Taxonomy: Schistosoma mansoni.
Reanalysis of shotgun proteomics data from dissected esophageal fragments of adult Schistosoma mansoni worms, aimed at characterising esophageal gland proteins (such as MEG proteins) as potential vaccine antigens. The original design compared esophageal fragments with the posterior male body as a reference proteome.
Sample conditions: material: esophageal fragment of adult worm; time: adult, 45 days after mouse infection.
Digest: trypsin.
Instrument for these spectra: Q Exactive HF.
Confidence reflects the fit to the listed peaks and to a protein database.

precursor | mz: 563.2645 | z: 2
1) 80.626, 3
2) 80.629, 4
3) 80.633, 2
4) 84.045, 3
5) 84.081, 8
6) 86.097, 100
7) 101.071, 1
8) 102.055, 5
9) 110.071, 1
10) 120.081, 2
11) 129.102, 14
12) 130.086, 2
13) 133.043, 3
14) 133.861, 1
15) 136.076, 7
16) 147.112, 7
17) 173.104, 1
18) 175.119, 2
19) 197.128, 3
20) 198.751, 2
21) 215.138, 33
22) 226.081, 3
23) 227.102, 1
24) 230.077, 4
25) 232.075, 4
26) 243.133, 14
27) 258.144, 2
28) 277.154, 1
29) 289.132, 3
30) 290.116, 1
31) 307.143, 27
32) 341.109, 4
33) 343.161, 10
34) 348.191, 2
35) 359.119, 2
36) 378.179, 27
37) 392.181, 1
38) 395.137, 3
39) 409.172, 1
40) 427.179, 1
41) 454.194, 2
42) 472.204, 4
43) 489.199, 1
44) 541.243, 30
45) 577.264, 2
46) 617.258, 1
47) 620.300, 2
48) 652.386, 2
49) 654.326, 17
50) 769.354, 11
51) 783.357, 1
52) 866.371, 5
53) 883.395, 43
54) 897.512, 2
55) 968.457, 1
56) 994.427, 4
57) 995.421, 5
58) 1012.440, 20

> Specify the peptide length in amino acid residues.
Its length is 9 residues.

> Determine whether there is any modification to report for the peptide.
Yes, modified as follows: carbamidomethylation on C8.

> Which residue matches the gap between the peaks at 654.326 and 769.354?
The separation is 115.028, consistent with aspartate (D) at residue mass 115.027.

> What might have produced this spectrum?
IENDLYAC[Carbamidomethyl]K
Probability correct: 99%

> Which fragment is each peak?
E-H2O immonium 84.045
K-NH3 immonium 84.081
L/I immonium 86.097
E immonium 102.055
y(1)-H2O 129.102
y(1)-NH3 130.086
C(cam) immonium 133.043
Y immonium 136.076
y(1) 147.112
a(2) 215.138
int(ND) 230.077
int(AC[Carbamidomethyl]) 232.075
b(2) 243.133
int(LY) 277.154
y(2)-H2O 289.132
y(2)-NH3 290.116
y(2) 307.143
int(END-H2O) 341.109
int(NDL) 343.161
int(LYA) 348.191
int(END) 359.119
y(3) 378.179
int(DLY) 392.181
int(YAC[Carbamidomethyl]) 395.137
b(4)-H2O 454.194
b(4) 472.204
y(4) 541.243
y(5) 654.326
y(6) 769.354
y(7)-NH3 866.371
y(7) 883.395
y(8)-H2O 994.427
y(8)-NH3 995.421
y(8) 1012.440

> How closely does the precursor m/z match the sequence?
Against the calculated m/z of 563.2659, the error is -2.5 ppm.

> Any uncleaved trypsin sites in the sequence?
No, none.

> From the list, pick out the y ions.
y1, y2, y3, y4, y5, y6, y7 and y8.

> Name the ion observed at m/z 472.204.
The ion observed at m/z 472.204 is b(4). It represents the first 4 residues (IEND), charge 1+.